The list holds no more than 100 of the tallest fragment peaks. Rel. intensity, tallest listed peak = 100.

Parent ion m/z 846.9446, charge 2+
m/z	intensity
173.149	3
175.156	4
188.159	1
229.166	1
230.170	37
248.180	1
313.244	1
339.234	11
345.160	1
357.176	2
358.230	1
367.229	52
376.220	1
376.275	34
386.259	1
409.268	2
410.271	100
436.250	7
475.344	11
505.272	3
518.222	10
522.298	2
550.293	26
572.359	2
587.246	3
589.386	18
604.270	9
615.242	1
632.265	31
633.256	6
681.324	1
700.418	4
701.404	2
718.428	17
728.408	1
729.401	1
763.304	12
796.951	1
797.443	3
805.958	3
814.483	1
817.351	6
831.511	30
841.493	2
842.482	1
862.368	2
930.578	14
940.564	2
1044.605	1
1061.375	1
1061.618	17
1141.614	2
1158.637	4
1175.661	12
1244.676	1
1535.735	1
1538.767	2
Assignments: 376.275 y1; 475.344 y2; 589.386 y3; 718.428 y4; 831.511 y5; 930.578 y6; 1061.618 y7; 1175.661 y8; 367.229 b1; 518.222 b2; 632.265 b3; 763.304 b4; 862.368 b5; 572.359 y3-17; 700.418 y4-18; 701.404 y4-17; 814.483 y5-17; 1158.637 y8-17; 615.242 b3-17; 339.234 a1; 604.270 a3; 345.160 int(NMV); 357.176 int(LEN); 230.170 intact tag
ID: [TMT6plex]-HC[Trioxidation]NMVLENVK[TMT6plex]
Assignment confidence: very likely, 90%
Other contenders: none
Modified residues: a TMT 6/10/11-plex tag on the N-terminus, trioxidation on C2 and a TMT 6/10/11-plex tag on K10; Precursor mass error: +0.3 ppm; Matched intensity: 63%; Bond coverage: 9 of 9; From protein: Small nuclear ribonucleoprotein Sm D2 (SNRPD2, P62316); Position in protein: 62-71; Neutral mass: 1691.875 Da; Residues whose order the peaks leave open: none

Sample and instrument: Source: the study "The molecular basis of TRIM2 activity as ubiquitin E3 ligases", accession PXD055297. The study covers Homo sapiens and Mus musculus. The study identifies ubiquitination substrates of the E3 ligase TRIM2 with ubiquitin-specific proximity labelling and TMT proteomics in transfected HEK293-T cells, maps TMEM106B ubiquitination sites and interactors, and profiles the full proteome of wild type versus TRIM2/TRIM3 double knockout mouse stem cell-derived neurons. Experimental condition: method: TMT isobaric labelling, high pH reversed-phase fractionation, nanoLC-MS/MS DDA; fraction: fraction 10. Cleaved with trypsin. Fragmentation method: HCD.